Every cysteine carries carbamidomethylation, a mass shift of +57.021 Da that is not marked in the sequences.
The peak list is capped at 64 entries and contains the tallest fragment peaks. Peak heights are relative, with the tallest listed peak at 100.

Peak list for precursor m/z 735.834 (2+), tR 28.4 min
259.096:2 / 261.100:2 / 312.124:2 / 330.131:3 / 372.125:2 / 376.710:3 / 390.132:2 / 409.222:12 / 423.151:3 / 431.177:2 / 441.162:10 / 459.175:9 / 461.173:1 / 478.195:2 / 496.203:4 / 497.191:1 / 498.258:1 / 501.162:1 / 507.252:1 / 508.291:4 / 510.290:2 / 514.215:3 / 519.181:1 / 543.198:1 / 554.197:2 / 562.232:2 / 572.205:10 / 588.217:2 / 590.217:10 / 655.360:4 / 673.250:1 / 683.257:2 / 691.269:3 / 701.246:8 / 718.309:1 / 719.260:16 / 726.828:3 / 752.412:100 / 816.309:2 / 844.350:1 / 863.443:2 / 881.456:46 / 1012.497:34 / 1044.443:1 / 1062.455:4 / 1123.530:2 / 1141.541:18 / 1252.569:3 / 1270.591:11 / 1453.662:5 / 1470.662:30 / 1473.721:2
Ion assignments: int EE = 259.096, b3-H2O = 312.124, b3 = 330.131, int EEM-H2O = 372.125, y6 2+ = 376.710, int EEM = 390.132, y3 = 409.222, a4 = 431.177, b4-H2O = 441.162, b4 = 459.175, int AEEM = 461.173, y4 = 508.291, int EEME = 519.181, b5-H2O = 572.205, b5 = 590.217, y5 = 655.360, a6 = 691.269, b6-H2O = 701.246, b6 = 719.260, precursor-H2O 2+ = 726.828, y6 = 752.412, b7 = 816.309, y7-H2O = 863.443, y7 = 881.456, y8 = 1012.497, b9-H2O = 1044.443, b9 = 1062.455, y9-H2O = 1123.530, y9 = 1141.541, y10-H2O = 1252.569, y10 = 1270.591, precursor = 1470.662
First choice: EAEEMEPFVYAR - 0.99
Modified residues: none; Chemical formula: C65H95N15O22S; Calculated monoisotopic mass: 1469.6497 Da; Share of listed intensity explained: 90%; Taxon: Phytophthora nicotianae; Neutral mass: 1469.653 Da; Order not shown by the fragments: E1-A2, Y10-R12

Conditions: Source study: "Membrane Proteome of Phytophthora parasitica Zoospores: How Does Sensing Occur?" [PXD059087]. Biological source: Phytophthora nicotianae. The sample: material: zoospore flagella membrane fraction; time: zoospore stage; medium: V8 liquid medium, then 2% water agar for 7 days, zoospores released in water; extract: membrane-enriched (Mem-PER), SDS-PAGE gel band in-gel tryptic digest. Digestion of the proteins employed trypsin. Instrument for these spectra: timsTOF Pro.